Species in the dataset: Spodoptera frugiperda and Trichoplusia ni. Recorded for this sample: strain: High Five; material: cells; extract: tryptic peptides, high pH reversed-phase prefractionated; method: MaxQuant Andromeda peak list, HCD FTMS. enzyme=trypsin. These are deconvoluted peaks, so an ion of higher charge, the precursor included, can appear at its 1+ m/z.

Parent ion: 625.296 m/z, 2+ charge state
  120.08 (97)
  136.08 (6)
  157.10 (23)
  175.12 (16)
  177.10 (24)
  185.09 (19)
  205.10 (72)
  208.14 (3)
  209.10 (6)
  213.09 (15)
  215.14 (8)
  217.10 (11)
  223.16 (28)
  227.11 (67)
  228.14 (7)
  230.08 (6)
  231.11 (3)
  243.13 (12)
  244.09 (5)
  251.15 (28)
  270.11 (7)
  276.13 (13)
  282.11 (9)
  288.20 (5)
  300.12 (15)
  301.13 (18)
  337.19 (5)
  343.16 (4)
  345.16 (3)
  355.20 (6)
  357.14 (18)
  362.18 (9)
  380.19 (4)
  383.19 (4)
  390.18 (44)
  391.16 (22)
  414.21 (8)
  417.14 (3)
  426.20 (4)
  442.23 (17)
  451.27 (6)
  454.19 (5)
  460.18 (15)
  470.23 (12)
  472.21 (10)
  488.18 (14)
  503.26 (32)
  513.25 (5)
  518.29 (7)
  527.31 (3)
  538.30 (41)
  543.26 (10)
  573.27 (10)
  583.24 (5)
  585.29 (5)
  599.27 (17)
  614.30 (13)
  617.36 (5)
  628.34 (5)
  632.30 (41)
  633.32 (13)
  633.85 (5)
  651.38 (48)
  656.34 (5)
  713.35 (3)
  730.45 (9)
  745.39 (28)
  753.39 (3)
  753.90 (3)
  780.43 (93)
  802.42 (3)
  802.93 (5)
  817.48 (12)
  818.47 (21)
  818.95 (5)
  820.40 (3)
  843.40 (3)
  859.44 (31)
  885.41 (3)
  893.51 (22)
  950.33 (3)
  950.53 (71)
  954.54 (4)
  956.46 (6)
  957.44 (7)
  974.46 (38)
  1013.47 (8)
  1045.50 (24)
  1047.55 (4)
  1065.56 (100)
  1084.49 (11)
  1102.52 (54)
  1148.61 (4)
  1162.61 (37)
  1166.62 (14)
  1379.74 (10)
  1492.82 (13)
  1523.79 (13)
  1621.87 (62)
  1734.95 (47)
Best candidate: FGADNLEIYHA [near certain]
Cleavages seen: 9 of 10
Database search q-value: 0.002
Protein: thioredoxin-disulfide reductase (NADPH) (LOC113504568, A0A7E5WPX5)
Protein's organism: Trichoplusia ni
Neutral mass: 1248.577 Da
Termini: one end was not made by the enzyme
Residues the ladder does not order: H10-A11
Interpreted peaks: 120.08 imm. F; 136.08 imm. Y; 177.10 a2; 205.10 b2; 209.10 y2-H2O; 227.11 y2; 244.09 int(GAD); 276.13 b3; 343.16 int(DNL); 390.18 y3; 391.16 b4; 414.21 int(IYH); 472.21 int(DNLE); 488.18 b5-NH3; 503.26 y4; 543.26 int(EIYH); 614.30 y5-H2O; 632.30 y5; 745.39 y6; 859.44 y7; 956.46 y8-H2O; 974.46 y8; 1045.50 y9; 1102.52 y10